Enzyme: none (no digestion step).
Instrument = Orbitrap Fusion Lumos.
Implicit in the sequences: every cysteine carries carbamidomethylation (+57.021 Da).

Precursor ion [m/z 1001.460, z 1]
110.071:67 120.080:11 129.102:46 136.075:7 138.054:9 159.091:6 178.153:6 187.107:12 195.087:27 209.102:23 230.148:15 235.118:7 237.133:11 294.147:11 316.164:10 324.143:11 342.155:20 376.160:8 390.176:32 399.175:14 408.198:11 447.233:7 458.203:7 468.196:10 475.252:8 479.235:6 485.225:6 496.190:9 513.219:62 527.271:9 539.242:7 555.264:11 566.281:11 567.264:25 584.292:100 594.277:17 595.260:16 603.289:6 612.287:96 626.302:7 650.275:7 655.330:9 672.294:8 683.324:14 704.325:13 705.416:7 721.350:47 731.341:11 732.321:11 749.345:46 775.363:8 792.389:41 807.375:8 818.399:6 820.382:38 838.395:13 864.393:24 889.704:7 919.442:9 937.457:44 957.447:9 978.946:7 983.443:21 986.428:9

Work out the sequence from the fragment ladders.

The precursor at m/z 1001.460 with charge 1+ has a neutral mass of 1000.453 Da.

y series, read from the C-terminus, starting from water plus a proton (19.018):
y 390.176: +371.158 = an unassigned stretch
y 603.289: +213.113 = possibly G + R, or N + V
y 807.375: +204.086 = possibly F + G
y 864.393: +57.018 = G
MH+ - last y ion: 137.07 = H

b series, reading in from the N-terminus, initial value a proton (1.007):
b2 195.087: +194.080 = possibly G + H
b3 342.155: +147.068 = F
b4 399.175: +57.020 = G
b5 513.219: +114.044 = N
b6 612.287: +99.068 = V
b7 749.345: +137.058 = H
b8 820.382: +71.037 = A
Interval from the last b ion to the full peptide (MH+ less H2O): 163.07 = Y

HGFGNVHAY, calculated mass 1000.452 Da, is the peptide that was matched.

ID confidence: confident
What each peak is:
390.176,y3 +HAY
603.289,y5 +NV
807.375,y7 +FG
864.393,y8 +G
195.087,b2 +HG
342.155,b3 +F
399.175,b4 +G
513.219,b5 +N
612.287,b6 +V
749.345,b7 +H
820.382,b8 +A
496.190,b5-NH3
594.277,b6-H2O
595.260,b6-NH3
731.341,b7-H2O
732.321,b7-NH3
485.225,a5
584.292,a6
721.350,a7
792.389,a8
983.443,prec-H2O
209.102,internal HA
237.133,internal VH
376.160,internal GFGN
408.198,internal GNVH
110.071,immonium H
120.080,immonium F
136.075,immonium Y